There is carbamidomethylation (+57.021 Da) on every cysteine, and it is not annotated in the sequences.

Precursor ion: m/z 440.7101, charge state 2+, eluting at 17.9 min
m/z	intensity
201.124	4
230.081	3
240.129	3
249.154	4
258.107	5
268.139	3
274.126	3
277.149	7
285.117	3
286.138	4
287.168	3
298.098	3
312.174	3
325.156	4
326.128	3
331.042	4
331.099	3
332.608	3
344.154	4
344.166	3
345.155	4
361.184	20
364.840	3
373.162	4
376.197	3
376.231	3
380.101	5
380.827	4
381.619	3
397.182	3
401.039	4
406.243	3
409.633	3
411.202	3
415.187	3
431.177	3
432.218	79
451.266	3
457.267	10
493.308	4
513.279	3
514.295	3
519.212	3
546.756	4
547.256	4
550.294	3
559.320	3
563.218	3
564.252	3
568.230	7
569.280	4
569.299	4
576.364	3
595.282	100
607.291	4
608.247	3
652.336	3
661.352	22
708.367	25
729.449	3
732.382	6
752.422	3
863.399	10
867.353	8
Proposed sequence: GDLYAADR
P(correct): 0.98
PTMs: none
Molecular formula: C37H57N11O14
Calculated mass: 879.4086 Da
Precursor error: -3.4 ppm
Bonds covered: 4 of 7
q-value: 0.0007
Species: Caulobacter vibrioides
Precursor neutral mass: 879.406 Da
Order not shown by the fragments: G1-D2, A6-R8
Annotation:
- int AAD, 258.107
- b3, 286.138
- y3-NH3, 344.154
- y3, 361.184
- y4-NH3, 415.187
- y4, 432.218
- y5, 595.282
- y6, 708.367

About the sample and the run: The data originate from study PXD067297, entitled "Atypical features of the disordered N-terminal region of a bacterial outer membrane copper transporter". Sampled organism(s): Caulobacter vibrioides NA1000. Conditions of this sample: strain: NA1000; medium: PYE. Digestion enzyme: trypsin. The peptides were measured on timsTOF Pro.